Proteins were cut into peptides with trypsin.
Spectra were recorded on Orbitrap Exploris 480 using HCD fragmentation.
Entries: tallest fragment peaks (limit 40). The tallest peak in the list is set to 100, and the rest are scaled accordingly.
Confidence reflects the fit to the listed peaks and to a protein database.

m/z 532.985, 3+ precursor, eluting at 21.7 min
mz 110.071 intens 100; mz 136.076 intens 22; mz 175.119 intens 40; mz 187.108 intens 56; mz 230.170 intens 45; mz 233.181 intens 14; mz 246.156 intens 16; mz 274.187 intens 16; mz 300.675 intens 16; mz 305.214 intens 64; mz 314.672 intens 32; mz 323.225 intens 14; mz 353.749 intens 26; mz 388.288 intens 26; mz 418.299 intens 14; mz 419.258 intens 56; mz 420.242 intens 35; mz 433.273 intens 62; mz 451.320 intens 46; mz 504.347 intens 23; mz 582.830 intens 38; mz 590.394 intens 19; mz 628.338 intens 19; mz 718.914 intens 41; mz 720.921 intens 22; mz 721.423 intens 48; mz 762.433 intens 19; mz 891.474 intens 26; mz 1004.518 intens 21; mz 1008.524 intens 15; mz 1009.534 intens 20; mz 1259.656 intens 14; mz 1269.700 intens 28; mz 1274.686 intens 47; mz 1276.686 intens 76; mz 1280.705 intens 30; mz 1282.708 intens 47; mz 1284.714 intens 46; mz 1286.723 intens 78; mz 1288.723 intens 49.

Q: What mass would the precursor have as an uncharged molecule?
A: Mass (neutral) 1595.933 Da, computed as (m/z − 1.00728) × 3.

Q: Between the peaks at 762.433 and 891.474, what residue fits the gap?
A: Between the peaks lies a gap of 129.041, matching glutamate (E), for which the residue mass is 129.043.

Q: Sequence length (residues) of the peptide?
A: The peptide has 8 residues.

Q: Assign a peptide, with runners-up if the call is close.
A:
1. (tmtpro)-QVTEEVRK(tmtpro)	very strong, 98%

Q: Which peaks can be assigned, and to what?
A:
- y1, 451.320
- y3++, 353.749
- b1, 433.273
- b4, 762.433
- b5, 891.474
- y2-NH3, 590.394
- a2, 504.347
- intact tag, 305.214

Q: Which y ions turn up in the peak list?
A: y1 and y3.